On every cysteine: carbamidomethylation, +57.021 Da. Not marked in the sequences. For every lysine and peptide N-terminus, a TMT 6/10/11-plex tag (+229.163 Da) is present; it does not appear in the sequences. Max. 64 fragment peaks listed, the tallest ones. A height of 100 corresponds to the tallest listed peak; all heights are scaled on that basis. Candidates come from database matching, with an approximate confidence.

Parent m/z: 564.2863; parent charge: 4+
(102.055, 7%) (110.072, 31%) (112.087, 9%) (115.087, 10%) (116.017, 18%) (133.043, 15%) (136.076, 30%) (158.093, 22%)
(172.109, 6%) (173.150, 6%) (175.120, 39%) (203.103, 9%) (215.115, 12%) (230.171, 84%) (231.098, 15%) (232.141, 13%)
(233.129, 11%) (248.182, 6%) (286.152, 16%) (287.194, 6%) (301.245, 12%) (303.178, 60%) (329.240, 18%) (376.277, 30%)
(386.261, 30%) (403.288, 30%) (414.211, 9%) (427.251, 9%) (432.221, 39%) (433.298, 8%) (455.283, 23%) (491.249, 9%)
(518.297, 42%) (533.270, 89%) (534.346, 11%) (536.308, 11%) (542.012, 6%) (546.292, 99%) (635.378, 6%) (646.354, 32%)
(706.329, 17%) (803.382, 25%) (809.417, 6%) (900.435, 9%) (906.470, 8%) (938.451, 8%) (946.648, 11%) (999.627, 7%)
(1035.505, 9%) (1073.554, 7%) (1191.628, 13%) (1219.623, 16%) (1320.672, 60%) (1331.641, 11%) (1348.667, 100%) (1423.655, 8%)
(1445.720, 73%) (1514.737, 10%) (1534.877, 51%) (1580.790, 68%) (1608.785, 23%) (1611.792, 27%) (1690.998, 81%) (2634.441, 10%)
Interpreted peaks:
- imm(E), 102.055
- imm(H), 110.072
- imm(R-NH3), 112.087
- imm(C(cam)), 133.043
- imm(Y), 136.076
- y1-NH3, 158.093
- y1, 175.120
- int. TE-CO, 203.103
- y2-NH3, 215.115
- tag ion, 230.171
- int. TE, 231.098
- y2, 232.141
- y3-NH3, 286.152
- a1, 301.245
- y3, 303.178
- b1, 329.240
- b2, 386.261
- y4-H2O, 414.211
- y4, 432.221
- a3, 518.297
- y5, 533.270
- b3, 546.292
- y6, 646.354
- int. PGHREE, 706.329
- y7, 809.417
- y8, 906.470
- y9, 1035.505
- b8-NH3, 1073.554
- a9, 1191.628
- b9, 1219.623
- a10, 1320.672
- b10-NH3, 1331.641
- b10, 1348.667
- b11, 1445.720
- y13, 1514.737
- a12, 1580.790
- b12, 1608.785
- y14, 1611.792
Likeliest peptide: VGCPPGHREEPYLTEAGR
Estimated confidence: 99%
Mods: only the fixed ones | Molecular formula: C94[13C]4H153N28[15N]O30S | Monoisotopic mass: 2253.1163 Da | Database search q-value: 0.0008 | Protein match: Gamma-tubulin complex component 6 (TUBGCP6, Q96RT7) | Protein positions: 300-317 | Neutral mass: 2253.116 Da

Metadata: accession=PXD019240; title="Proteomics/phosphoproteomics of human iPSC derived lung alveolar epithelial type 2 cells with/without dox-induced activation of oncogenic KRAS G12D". The biological material was derived from Homo sapiens. Conditions of this sample: strain: iPSC line with NKX2-1 GFP and SFTPC tdTomato reporters; material: iPSC-derived alveolar epithelial type 2 cells; genotype: doxycycline-inducible KRAS G12D in AAVS1; extract: whole proteome; tmt mix: doxycycline vs vehicle. Proteins were subjected to digestion with trypsin. Spectra from Q Exactive HF-X. Fragments with a clear isotope pattern were recalculated as singly charged ions.